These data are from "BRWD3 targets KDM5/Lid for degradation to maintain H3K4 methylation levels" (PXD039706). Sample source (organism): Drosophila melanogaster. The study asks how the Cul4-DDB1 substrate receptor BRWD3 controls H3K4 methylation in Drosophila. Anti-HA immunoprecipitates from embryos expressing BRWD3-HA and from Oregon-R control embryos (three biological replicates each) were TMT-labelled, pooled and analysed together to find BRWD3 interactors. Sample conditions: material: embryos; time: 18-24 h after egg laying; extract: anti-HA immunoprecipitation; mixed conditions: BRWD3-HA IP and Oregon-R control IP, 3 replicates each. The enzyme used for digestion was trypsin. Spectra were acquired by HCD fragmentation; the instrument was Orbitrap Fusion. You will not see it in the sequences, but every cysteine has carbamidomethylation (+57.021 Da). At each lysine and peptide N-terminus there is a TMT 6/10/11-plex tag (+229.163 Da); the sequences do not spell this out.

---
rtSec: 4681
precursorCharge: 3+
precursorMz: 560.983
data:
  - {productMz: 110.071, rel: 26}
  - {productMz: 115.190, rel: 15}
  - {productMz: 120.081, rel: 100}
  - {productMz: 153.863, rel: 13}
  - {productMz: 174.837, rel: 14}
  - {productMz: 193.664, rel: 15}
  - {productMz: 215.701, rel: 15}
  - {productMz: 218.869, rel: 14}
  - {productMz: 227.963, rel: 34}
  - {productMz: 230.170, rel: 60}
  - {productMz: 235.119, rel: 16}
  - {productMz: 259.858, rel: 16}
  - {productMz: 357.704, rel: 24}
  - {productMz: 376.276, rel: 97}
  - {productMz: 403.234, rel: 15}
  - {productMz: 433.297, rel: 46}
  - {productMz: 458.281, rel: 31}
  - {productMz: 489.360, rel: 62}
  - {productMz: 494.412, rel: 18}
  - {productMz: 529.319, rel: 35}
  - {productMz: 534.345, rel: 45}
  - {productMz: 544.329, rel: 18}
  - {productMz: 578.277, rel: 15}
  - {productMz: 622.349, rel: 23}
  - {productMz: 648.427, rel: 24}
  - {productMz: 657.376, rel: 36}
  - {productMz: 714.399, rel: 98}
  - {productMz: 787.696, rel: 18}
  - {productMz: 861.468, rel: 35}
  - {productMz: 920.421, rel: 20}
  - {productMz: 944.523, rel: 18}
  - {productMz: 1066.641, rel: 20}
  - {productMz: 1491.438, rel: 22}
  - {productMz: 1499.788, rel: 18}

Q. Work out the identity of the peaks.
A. 376.28 = y1+; 489.36 = y2+; 458.28 = b2+; 529.32 = b3+; 657.38 = b4+; 714.40 = b5+; 861.47 = b6+; 120.08 = Imm-F; 230.17 = cleaved tag

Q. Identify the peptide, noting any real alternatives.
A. EVAQGFMEAIK [99%]

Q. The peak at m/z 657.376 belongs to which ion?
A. m/z 657.376 is due to b4+, that is, the first 4 residues (EVAQ), charge 1+.

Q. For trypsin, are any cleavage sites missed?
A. Zero.

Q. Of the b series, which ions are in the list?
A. b2, b3, b4, b5 and b6.

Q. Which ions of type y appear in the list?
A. y1 and y2.